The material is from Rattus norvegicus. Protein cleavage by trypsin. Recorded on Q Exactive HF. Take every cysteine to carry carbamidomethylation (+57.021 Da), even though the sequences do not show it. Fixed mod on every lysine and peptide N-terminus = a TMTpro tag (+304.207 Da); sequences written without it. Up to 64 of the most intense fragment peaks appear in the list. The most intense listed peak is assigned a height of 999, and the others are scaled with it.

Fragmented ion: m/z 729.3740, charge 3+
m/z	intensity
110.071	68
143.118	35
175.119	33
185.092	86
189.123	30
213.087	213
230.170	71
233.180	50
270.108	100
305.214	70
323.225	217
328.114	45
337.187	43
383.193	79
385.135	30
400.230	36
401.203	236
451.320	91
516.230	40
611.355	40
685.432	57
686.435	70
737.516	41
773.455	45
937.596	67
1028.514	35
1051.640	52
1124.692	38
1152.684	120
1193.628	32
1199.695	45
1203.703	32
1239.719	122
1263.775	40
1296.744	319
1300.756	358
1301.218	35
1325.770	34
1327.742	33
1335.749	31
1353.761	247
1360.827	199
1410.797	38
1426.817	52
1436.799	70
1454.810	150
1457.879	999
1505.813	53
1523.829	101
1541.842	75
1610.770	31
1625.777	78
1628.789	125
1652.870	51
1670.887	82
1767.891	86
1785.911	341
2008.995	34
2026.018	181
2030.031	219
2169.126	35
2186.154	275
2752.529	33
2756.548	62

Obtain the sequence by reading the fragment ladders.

Precursor record: m/z 729.3740 | charge 3+ | neutral mass 2185.100 Da.

Reading from the C-terminal end, the y series starts at water plus a proton (19.018):
y2 189.123: +170.105 = tentatively A + V, or G + L/I, order unknown
y4 401.203: +212.080 = tentatively D + P, order unknown
y5 516.230: +115.027 = D
Mass difference, last y ion to MH+: 1669.88 = a stretch of undetermined residues

b ions: N-terminus first, starting mass one proton (1.007):
b1 737.516: +736.509 = K(+304.21) with the terminal +304.21
b3 937.596: +200.080 = tentatively A + E, order unknown
b ion 1051.640: +114.044 = possibly N, or G + G
b ion 1152.684: +101.044 = T
b ion 1239.719: +87.035 = S
b ion 1353.761: +114.042 = N
b ion 1454.810: +101.049 = T
b ion 1541.842: +87.032 = S
b ion 1670.887: +129.045 = E
b ion 1785.911: +115.024 = D

Together the steps give K[gap 200.080][gap 114.044]TSNTSED[gap 212.080][gap 170.105], with each open stretch written as its mass.

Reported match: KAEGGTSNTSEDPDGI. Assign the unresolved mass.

200.080 = AE (calculated 200.080)
114.044 = GG (calculated 114.043)
212.080 = PD (calculated 212.080)
170.105 = GI (calculated 170.106)
Whole peptide: calculated 2185.100 Da, measured 2185.100.

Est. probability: 0.99
Fragment annotation: 1785.911 b12; 1353.761 b8; 401.203 y4; 1454.810 b9; 1239.719 b7; 1152.684 b6; 1523.829 b10-H2O; 270.108 int(PDG); 1767.891 b12-H2O; 1670.887 b11; 383.193 y4-H2O; 1541.842 b10; 1436.799 b9-H2O; 305.214 cleaved tag; 937.596 b3; 1051.640 b5; 1426.817 a9; 1652.870 b11-H2O; 328.114 int(DPD); 737.516 b1; 516.230 y5; 611.355 b7-H2O^2; 1124.692 a6; 1325.770 a8; 1335.749 b8-H2O; 385.135 int(DPDG); 189.123 y2